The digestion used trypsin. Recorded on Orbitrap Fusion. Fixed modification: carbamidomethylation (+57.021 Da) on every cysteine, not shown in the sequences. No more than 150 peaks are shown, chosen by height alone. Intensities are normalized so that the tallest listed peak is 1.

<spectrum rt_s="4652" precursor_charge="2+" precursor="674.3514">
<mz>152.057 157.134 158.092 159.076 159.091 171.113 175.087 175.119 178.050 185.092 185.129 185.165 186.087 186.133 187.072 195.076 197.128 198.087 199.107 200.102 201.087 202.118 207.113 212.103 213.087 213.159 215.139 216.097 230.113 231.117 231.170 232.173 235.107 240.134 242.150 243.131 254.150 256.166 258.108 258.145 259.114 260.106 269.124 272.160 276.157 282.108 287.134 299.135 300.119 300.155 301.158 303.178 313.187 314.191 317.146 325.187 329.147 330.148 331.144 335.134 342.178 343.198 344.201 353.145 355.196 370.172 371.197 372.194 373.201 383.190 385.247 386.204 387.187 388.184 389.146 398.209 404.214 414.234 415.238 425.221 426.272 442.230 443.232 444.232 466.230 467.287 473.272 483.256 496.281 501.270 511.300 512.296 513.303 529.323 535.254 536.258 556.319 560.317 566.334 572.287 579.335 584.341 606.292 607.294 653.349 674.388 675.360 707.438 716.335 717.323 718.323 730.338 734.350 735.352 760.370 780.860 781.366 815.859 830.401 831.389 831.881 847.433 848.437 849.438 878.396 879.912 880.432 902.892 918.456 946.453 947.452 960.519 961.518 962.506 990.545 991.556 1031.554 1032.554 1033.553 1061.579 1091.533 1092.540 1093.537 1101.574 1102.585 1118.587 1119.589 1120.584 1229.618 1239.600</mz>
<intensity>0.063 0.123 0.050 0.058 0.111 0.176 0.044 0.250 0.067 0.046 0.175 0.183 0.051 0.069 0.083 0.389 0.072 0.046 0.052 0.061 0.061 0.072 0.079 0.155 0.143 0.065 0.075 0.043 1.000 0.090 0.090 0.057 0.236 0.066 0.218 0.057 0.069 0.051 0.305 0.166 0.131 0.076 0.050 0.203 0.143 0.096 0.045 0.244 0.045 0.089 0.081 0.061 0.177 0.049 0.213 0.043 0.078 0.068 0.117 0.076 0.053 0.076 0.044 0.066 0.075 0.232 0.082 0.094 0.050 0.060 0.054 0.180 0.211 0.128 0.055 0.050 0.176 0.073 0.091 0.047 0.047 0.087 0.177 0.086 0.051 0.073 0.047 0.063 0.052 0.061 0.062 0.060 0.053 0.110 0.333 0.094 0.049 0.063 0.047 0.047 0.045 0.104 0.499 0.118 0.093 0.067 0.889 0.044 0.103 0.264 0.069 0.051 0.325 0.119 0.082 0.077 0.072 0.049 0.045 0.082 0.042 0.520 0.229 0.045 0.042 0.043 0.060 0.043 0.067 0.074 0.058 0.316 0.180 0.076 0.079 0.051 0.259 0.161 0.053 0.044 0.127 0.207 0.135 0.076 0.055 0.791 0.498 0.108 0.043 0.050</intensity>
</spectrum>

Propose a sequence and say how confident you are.
TQSALLQAMQEK (prob. 0.99)

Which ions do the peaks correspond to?
157.134  int. AL-CO
159.076  int. SA
185.129  int. AL
198.087  int. QS-H2O
200.102  int. QA
202.118  a2
212.103  b2-H2O
213.087  b2-NH3
216.097  int. QS
230.113  b2
231.117  b2 isotope
242.150  int. LQ
254.150  int. SAL-H2O
258.108  int. QE
258.145  y2-H2O
259.114  int. QE isotope
260.106  int. MQ
269.124  int. QSA-H2O
272.160  int. SAL
276.157  y2
287.134  int. QSA
299.135  b3-H2O
300.119  b3-NH3
313.187  int. LQA
314.191  int. LQA isotope
317.146  b3
331.144  int. QAM
370.172  b4-H2O
385.247  int. SALL
386.204  y3-H2O
387.187  y3-NH3
388.184  b4
389.146  int. MQE
404.214  y3
426.272  int. ALLQ
473.272  a5
483.256  b5-H2O
501.270  b5
535.254  y4
536.258  y4 isotope
606.292  y5
607.294  y5 isotope
716.335  y6-H2O
717.323  y6-NH3
718.323  y6-NH3 isotope
734.350  y6
735.352  y6 isotope
830.401  y7-NH3
847.433  y7
848.437  y7 isotope
849.438  y7 2nd isotope
960.519  y8
961.518  y8 isotope
1031.554  y9
1032.554  y9 isotope
1033.553  y9 2nd isotope
1118.587  y10
1119.589  y10 isotope
1120.584  y10 2nd isotope
1229.618  y11-NH3

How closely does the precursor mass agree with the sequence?
+1.4 ppm, based on a calculated m/z of 674.3505.

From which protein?
ATPase, MoxR family (SPO0139, Q5LWU6, Ruegeria pomeroyi), residues 128 to 139.